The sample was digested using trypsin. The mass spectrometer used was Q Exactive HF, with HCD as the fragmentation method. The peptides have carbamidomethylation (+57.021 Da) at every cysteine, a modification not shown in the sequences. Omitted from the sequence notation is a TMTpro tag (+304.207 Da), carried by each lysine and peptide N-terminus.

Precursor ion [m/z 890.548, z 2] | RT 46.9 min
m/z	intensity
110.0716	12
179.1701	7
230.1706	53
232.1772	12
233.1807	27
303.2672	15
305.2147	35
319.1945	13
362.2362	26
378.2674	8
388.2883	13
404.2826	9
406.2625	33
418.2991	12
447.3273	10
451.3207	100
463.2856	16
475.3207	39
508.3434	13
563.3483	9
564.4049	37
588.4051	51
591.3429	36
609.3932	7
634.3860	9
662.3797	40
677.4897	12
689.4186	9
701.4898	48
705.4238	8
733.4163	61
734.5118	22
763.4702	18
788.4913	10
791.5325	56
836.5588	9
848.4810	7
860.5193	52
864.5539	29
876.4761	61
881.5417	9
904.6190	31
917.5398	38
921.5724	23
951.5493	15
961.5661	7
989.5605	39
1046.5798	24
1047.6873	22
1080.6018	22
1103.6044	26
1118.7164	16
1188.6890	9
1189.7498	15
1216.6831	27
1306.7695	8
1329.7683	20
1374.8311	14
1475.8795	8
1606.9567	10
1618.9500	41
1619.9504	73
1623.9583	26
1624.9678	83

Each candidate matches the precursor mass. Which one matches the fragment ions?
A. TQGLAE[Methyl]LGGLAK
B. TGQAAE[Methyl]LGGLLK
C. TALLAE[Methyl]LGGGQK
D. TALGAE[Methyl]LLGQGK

B, which is TGQAAE[Methyl]LGGLLK. How many b and y ions match? 6 for A, 20 for B, 4 for C and 5 for D.

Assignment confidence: probable, 90%
Annotated peaks:
* 305.2147 = cleaved tag
* 378.2674 = a1
* 406.2625 = b1
* 451.3207 = y1
* 463.2856 = b2
* 563.3483 = a3
* 564.4049 = y2
* 591.3429 = b3
* 634.3860 = a4
* 662.3797 = b4
* 677.4897 = y3
* 705.4238 = a5
* 733.4163 = b5
* 734.5118 = y4
* 791.5325 = y5
* 848.4810 = a6
* 876.4761 = b6
* 881.5417 = parent-H2O^2
* 904.6190 = y6
* 961.5661 = a7
* 989.5605 = b7
* 1046.5798 = b8
* 1103.6044 = b9
* 1118.7164 = y8
* 1188.6890 = a10
* 1189.7498 = y9
* 1216.6831 = b10
* 1329.7683 = b11
* 1374.8311 = y11